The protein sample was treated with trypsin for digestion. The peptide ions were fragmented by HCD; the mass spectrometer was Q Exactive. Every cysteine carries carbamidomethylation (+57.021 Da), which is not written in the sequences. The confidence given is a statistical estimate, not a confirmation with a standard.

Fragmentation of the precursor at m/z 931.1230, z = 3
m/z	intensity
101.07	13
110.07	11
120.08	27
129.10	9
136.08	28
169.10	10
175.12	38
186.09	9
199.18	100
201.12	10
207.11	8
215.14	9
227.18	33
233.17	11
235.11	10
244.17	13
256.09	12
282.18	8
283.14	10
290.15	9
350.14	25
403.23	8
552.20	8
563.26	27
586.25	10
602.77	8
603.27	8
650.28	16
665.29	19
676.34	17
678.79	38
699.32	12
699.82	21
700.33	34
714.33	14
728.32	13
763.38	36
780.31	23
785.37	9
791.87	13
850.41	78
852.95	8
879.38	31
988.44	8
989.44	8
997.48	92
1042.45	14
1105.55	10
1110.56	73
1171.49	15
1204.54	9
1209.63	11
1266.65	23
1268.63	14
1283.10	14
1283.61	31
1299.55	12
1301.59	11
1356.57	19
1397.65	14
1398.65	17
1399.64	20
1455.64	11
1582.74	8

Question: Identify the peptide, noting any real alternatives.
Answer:
* IIPDDSHLDVYEQGVLFSSLCLDR, probability 99%

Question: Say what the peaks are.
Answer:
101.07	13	immonium Q
110.07	11	immonium H
120.08	27	immonium F
129.10	9	unknown
136.08	28	immonium Y
169.10	10	unknown
175.12	38	y1
186.09	9	internal QG
199.18	100	a2
201.12	10	internal SL
207.11	8	internal FS-CO
215.14	9	unknown
227.18	33	b2
233.17	11	unknown
235.11	10	internal FS
244.17	13	unknown
256.09	12	unknown
282.18	8	unknown
283.14	10	unknown
290.15	9	y2
350.14	25	unknown
403.23	8	y3
552.20	8	internal PDDSH
563.26	27	y4
586.25	10	unknown
602.77	8	unknown
603.27	8	unknown
650.28	16	unknown
665.29	19	internal PDDSHL
676.34	17	y5
678.79	38	unknown
699.32	12	unknown
699.82	21	unknown
700.33	34	unknown
714.33	14	unknown
728.32	13	unknown
763.38	36	y6
780.31	23	unknown
785.37	9	unknown
791.87	13	b14++
850.41	78	y7
852.95	8	unknown
879.38	31	unknown
988.44	8	unknown
989.44	8	unknown
997.48	92	y8
1042.45	14	unknown
1105.55	10	b10
1110.56	73	y9
1171.49	15	unknown
1204.54	9	unknown
1209.63	11	y10
1266.65	23	y11
1268.63	14	unknown
1283.10	14	y22++
1283.61	31	y22++ isotope
1299.55	12	unknown
1301.59	11	unknown
1356.57	19	unknown
1397.65	14	b12
1398.65	17	b12 isotope
1399.64	20	b12 2nd isotope
1455.64	11	unknown
1582.74	8	b14

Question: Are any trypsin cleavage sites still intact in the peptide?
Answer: No site was missed.

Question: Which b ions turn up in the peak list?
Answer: b2, b10, b12 and b14.

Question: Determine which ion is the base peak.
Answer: m/z 199.18 is a2: the first 2 residues (II), charge 1+, minus CO.

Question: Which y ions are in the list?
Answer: y1, y2, y3, y4, y5, y6, y7, y8, y9, y10, y11 and y22.